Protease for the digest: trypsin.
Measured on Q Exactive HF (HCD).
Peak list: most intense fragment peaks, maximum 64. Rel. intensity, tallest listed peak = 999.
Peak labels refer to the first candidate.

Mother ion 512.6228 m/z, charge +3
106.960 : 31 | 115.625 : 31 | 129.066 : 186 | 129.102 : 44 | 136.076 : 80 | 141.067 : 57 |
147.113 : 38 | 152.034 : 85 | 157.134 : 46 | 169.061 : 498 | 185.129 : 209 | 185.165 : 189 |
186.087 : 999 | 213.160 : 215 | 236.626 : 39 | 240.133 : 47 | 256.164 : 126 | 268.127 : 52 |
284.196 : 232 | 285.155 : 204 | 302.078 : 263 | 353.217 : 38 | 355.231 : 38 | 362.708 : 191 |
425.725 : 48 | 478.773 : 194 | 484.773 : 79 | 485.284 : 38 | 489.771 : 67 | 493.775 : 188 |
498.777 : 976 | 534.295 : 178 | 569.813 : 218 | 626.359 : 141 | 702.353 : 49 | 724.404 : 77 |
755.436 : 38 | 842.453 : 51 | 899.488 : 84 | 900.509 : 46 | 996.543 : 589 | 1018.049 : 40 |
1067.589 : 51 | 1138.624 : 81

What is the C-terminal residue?
Residue: lysine (K).

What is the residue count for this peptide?
15 amino acid residues.

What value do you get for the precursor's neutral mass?
1534.847 Da; that is (m/z − 1.00728) times 3.

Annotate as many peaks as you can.
147.113: y1 +K, 755.436: y6, 899.488: y8 +GS, 996.543: y9 +P, 498.777: y9++, 1067.589: y10 +A, 534.295: y10++, 1138.624: y11 +A, 569.813: y11++, 626.359: y12++ +L, 186.087: b2 +GQ, 285.155: b3 +V, 129.102: y1-H2O, 489.771: y9-H2O++, 169.061: b2-NH3, 268.127: b3-NH3, 157.134: int LA-CO, 185.129: int LA, 185.165: int VL-CO, 213.160: int VL, 240.133: int AAP, 256.164: int LAA, 284.196: int VLA, 353.217: int LAAP

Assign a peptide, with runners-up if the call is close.
GQVLAAPGSIETHKK (99%)

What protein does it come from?
Elongation factor Tu (tuf, A0A3S6QPR2, Liquorilactobacillus hordei), residues 291 to 305.